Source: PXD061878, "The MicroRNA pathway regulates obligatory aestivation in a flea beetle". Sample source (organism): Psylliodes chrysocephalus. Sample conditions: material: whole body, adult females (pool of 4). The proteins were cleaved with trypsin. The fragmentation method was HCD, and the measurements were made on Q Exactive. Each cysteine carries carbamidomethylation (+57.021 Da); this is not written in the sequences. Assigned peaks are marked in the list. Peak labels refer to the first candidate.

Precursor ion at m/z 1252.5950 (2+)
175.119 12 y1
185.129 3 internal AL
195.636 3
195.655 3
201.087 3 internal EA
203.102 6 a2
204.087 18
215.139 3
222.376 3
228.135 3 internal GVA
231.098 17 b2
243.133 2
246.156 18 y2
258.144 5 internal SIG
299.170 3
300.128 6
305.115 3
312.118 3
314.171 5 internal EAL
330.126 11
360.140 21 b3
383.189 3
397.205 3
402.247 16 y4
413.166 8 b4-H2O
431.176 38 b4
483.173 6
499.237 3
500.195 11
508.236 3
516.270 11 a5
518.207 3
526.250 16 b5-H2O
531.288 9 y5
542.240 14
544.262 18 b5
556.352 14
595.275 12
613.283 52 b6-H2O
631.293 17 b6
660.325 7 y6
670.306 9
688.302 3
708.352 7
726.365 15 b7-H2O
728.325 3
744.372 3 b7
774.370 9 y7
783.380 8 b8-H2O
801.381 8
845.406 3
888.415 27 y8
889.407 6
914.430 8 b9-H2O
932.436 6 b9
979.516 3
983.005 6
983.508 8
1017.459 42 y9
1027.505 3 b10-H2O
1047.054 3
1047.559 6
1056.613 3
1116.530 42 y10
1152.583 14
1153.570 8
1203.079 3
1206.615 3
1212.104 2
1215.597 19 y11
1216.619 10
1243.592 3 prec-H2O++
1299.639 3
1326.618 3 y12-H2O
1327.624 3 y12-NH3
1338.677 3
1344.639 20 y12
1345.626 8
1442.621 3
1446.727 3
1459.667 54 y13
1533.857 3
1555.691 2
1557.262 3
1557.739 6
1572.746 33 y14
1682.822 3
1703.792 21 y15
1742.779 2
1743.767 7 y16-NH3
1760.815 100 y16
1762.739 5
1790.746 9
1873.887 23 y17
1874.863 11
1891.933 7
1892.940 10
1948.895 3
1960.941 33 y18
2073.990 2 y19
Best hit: TEEALSIGMIDEVVENNEEGVAR
Reliability: confident, 99%
Mods: none; Formula: C103H170N28O42S; Theoretical neutral mass: 2503.1748 Da; Share of listed intensity explained: 71%; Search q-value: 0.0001; Measured neutral mass: 2503.175 Da